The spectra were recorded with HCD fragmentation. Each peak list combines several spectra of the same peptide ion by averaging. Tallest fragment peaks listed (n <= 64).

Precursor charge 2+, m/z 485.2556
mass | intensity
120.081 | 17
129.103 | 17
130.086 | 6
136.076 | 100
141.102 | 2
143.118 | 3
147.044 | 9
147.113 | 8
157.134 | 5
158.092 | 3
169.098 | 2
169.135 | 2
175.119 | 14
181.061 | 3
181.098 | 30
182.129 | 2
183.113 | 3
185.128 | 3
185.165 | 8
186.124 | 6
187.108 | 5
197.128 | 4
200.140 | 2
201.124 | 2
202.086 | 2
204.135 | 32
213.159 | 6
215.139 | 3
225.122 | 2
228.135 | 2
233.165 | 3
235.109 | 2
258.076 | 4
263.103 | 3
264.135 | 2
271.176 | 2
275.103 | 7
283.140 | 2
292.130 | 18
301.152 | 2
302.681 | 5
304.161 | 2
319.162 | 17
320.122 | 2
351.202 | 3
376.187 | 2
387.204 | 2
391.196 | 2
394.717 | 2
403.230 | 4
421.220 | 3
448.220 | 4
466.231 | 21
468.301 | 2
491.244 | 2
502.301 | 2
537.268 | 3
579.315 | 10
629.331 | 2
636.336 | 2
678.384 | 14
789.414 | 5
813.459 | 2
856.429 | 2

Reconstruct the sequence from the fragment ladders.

For the precursor at m/z 485.2556 in charge state 2+, the neutral mass is 968.497 Da.

y series, reading in from the C-terminus, initial value water plus a proton (19.018):
y1 147.113: +128.095 = K
y2 204.135: +57.022 = G
y3 319.162: +115.027 = D
y4 466.231: +147.069 = F
y5 579.315: +113.084 = L/I
y6 678.384: +99.069 = V
The gap from the last y ion to the whole peptide (MH+) is 291.12, which corresponds to a gap that could be Q + Y

For the b series, read from the N-terminus and start from a proton (1.007):
b2 292.130: +291.123 = a gap that could be Q + Y
b3 391.196: +99.066 = V

Result: [291.123]VLFDGK, incomplete where a mass is shown. Read L as L or I.

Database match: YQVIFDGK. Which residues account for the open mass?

Gap 291.123 -> YQ (291.122)
Its calculated mass is 968.497 Da, and the precursor gives 968.497.

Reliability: confident, 99%
Explained peaks:
136.076: imm Y
204.135: y2
466.231: y4
292.130: b2
120.081: imm F
319.162: y3
129.103: y1-H2O
678.384: y6
579.315: y5
147.113: y1
185.165: internal VI-CO
275.103: b2-NH3
130.086: y1-NH3
186.124: y2-H2O
213.159: internal VI
789.414: y7-NH3
187.108: y2-NH3
448.220: y4-H2O
263.103: internal FD
376.187: internal IFD
228.135: internal QV
301.152: y3-H2O
200.140: internal QV-CO
394.717: y7-H2O(2+)
391.196: b3
320.122: internal FDG
235.109: internal FD-CO
264.135: a2